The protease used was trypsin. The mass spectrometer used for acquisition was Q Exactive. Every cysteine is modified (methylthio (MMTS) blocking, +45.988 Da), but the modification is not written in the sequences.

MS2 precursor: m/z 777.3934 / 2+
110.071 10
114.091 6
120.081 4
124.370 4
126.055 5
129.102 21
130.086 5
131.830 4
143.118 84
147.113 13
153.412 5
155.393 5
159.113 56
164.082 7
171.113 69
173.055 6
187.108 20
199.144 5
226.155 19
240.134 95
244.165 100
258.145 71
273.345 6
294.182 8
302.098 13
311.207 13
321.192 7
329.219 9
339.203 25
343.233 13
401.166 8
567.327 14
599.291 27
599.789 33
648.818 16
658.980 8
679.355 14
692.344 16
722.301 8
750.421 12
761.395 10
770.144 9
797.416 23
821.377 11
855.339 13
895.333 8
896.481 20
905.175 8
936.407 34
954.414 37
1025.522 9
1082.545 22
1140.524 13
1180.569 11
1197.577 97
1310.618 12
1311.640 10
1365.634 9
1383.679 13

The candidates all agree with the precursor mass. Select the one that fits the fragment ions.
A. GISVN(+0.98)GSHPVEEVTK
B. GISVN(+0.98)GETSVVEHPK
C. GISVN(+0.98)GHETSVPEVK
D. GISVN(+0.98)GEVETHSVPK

Option D. The matched b and y ions number 10 for A, 13 for B, 10 for C and 16 for D.

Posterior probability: 99%
Matched peaks: immonium H 110.071, y1-H2O+ 129.102, y1-NH3+ 130.086, a2+ 143.118, y1+ 147.113, internal SV-CO 159.113, b2+ 171.113, internal N(+0.98)G 173.055, internal SV 187.108, y2-H2O+ 226.155, b3-H2O+ 240.134, y2+ 244.165, b3+ 258.145, internal N(+0.98)GE 302.098, b4-H2O+ 339.203, y3+ 343.233, internal VN(+0.98)GE 401.166, y5+ 567.327, y11++ 599.291, y11++ 13C 599.789, y12++ 648.818, y13++ 692.344, y7+ 797.416, y8+ 896.481, y9+ 1025.522, y10+ 1082.545, y11+ 1197.577, b13+ 1310.618, y13+ 1383.679